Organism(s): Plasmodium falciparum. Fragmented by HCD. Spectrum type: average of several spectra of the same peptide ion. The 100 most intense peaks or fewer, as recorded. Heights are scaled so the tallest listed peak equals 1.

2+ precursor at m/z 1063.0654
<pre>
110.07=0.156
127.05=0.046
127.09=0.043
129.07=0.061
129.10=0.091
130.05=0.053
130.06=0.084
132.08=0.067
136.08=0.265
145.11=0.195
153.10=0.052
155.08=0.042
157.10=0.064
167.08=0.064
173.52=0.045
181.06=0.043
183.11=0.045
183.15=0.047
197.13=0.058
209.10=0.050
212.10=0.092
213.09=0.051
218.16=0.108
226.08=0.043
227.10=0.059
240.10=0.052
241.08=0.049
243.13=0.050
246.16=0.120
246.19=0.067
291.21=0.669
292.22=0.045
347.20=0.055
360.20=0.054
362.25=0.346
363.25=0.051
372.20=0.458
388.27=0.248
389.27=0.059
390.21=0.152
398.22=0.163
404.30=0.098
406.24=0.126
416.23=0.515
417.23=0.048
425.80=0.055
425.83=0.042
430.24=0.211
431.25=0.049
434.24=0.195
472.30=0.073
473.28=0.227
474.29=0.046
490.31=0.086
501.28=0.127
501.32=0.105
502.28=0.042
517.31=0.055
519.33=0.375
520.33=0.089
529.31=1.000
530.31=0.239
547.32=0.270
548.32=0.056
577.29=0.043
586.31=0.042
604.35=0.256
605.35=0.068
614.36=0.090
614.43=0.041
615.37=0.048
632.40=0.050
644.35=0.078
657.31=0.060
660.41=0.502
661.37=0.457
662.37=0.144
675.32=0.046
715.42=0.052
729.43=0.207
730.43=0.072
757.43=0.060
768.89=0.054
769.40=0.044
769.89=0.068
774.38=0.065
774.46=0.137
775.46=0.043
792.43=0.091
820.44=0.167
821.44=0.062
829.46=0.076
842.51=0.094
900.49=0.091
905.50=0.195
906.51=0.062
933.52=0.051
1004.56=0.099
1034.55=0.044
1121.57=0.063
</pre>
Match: [+144.1021]-TTSILC[+57.0215]LASEMLGNQAK[+144.1021] (prob. 0.99)
Modified residues: an iTRAQ 4-plex tag on the N-terminus, carbamidomethylation on C6 and an iTRAQ 4-plex tag on K17
Molecular formula: C84[13C]6H157N23[15N]2O29S2
Bonds covered: 16 of 16
Labelled peaks: 529.31 b4-H2O, 291.21 y1, 416.23 b3-H2O, 660.41 b5, 661.37 y5, 519.33 a4, 362.25 y2, 547.32 b4, 604.35 y4, 530.31 b4-H2O M+1, 473.28 y3-NH3, 905.50 y7, 145.11 whole tag, 434.24 b3, 820.44 b6, 662.37 y5 M+1, 774.46 y6, 406.24 a3, 246.16 b1, 218.16 a1, 1004.56 b8, 792.43 a6, 520.33 a4 M+1, 490.31 y3, 644.35 y5-NH3, 472.30 y3-H2O, 605.35 y4 M+1, 1121.57 y9, 906.51 y7 M+1, 821.44 b6 M+1, 757.43 y6-NH3, 548.32 b4 M+1, 347.20 b2, 933.52 b7, 363.25 y2 M+1, 417.23 b3-H2O M+1, 474.29 y3-NH3 M+1, 292.22 y1 M+1, 1034.55 y8, 775.46 y6 M+1